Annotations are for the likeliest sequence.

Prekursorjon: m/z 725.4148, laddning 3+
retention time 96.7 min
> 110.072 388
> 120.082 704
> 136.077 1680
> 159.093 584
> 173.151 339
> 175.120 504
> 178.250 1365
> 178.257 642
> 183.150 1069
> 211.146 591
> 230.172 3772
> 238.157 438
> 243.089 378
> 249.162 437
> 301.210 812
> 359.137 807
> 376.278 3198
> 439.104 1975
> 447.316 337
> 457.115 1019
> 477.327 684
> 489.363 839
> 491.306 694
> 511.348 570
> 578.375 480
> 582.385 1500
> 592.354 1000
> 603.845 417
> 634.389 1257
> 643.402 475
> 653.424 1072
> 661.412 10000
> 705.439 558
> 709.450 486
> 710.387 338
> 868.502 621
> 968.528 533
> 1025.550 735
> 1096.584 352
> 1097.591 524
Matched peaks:
immonium Y: 136.077
intact tag: 230.172
b1+: 301.210
y1+: 376.278
y2+: 491.306
b3+: 511.348
b4+: 582.385
y3+: 592.354
b5+: 653.424
y4+: 705.439
y5+: 868.502
b8+: 1025.550
b9+: 1096.584
Best candidate: [TMT6plex]-APLAAQEDAPIYLTDK[TMT6plex]
P(correct): 99%
Also possible: -
Formula: C93[13C]8H162N20[15N]2O30
Theoretical neutral mass: 2173.2036 Da
Precursor mass error: +8.7 ppm
Explained intensity: 37%
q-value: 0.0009
Protein: Putative cell wall binding repeat 2-containing protein (Dhaf_4483, B8FWI6)
Location: 74-89
Precursor neutral mass: 2173.223 Da
Residues whose order the peaks leave open: P2-L3, Q6-D8, P10-I11

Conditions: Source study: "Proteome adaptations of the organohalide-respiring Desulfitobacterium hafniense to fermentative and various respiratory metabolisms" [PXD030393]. Origin (species): Desulfitobacterium hafniense DCB-2. Recorded for this sample: strain: DCB-2; material: cells; extract: OFF-Gel peptide fraction; fraction: 01. Digested with trypsin. Peptides were fragmented with HCD and the spectra were recorded on Orbitrap Fusion Lumos.